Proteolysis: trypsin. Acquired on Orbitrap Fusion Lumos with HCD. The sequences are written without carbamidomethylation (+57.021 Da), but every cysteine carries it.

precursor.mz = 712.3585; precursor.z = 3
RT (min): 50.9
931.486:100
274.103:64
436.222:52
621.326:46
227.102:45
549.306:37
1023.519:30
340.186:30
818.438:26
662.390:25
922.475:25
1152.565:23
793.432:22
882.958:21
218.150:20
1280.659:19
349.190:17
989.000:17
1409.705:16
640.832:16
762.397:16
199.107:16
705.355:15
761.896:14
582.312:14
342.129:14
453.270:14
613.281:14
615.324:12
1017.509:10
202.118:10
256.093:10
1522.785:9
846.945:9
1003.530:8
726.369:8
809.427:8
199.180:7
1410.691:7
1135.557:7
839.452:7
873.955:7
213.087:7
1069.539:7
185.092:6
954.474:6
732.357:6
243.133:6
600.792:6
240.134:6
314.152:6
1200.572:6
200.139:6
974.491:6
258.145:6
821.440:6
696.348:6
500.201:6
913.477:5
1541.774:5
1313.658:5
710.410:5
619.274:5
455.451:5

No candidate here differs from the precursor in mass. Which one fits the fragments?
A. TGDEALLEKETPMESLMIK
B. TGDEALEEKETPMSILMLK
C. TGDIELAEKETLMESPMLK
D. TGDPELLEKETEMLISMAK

Final answer: D, TGDPELLEKETEMLISMAK.

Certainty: 99%
Fragment ions: 931.486 (y16^2+) | 274.103 (b3) | 436.222 (y4) | 621.326 (y16^3+) | 227.102 (int(PE)) | 549.306 (y5) | 1023.519 (y9) | 340.186 (int(PEL)) | 818.438 (y14^2+) | 662.390 (y6) | 922.475 (y8) | 1152.565 (y10) | 793.432 (y7) | 882.958 (y15^2+) | 218.150 (y2) | 1280.659 (y11) | 349.190 (y3) | 989.000 (y17^2+) | 1409.705 (y12) | 640.832 (y11^2+) | 762.397 (y13^2+ 13C) | 199.107 (int(PE-28)) | 705.355 (y12^2+) | 761.896 (y13^2+) | 582.312 (int(PELLE)) | 342.129 (int(DPE)) | 453.270 (int(PELL)) | 613.281 (b6) | 1017.509 (y18^2+) | 256.093 (b3-18) | 1522.785 (y13) | 726.369 (b7) | 809.427 (y14-18^2+) | 873.955 (y15-18^2+) | 213.087 (int(DP)) | 185.092 (int(DP-28)) | 243.133 (int(EL)) | 240.134 (int(EK-18)) | 200.139 (y2-18) | 258.145 (int(EK)) | 696.348 (y12-18^2+) | 500.201 (b5) | 710.410 (int(PELLEK))